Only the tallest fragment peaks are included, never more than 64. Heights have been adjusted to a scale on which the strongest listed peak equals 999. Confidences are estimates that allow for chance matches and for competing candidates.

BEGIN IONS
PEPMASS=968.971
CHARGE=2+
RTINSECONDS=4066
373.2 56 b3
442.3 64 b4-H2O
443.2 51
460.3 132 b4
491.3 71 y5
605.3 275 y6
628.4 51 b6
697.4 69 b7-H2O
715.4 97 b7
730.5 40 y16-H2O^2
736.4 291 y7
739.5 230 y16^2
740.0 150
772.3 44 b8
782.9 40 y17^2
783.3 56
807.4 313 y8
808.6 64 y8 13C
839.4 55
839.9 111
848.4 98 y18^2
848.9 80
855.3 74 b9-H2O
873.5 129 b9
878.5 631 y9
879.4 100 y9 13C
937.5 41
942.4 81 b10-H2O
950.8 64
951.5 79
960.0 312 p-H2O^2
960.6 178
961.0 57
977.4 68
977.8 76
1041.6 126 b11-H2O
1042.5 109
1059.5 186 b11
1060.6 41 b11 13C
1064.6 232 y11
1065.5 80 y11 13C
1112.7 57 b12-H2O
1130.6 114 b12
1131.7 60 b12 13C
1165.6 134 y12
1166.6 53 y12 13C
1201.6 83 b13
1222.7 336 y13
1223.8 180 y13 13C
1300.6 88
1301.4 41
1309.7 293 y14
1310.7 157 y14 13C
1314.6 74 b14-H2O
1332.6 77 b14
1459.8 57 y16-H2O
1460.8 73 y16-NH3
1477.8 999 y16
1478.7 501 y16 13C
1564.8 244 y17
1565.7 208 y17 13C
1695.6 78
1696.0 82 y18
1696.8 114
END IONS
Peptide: LQMSPASGTSVAAMNSGTVK (firm)
Modifications: none; Chemical formula: C79H137N23O29S2; Intensity explained: 84%; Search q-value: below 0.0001; Organism: Prymnesium parvum; Measured neutral mass: 1935.927 Da; Residues whose order the peaks leave open: L1-Q2, P5-A6, S10-V11, S16-K20

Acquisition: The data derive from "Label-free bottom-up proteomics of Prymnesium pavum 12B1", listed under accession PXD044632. The sample is from Prymnesium parvum. Digestion was done with trypsin. Peptides were fragmented with CID and the spectra were recorded on Orbitrap Fusion. Expect fragment mass errors of up to 0.5 m/z.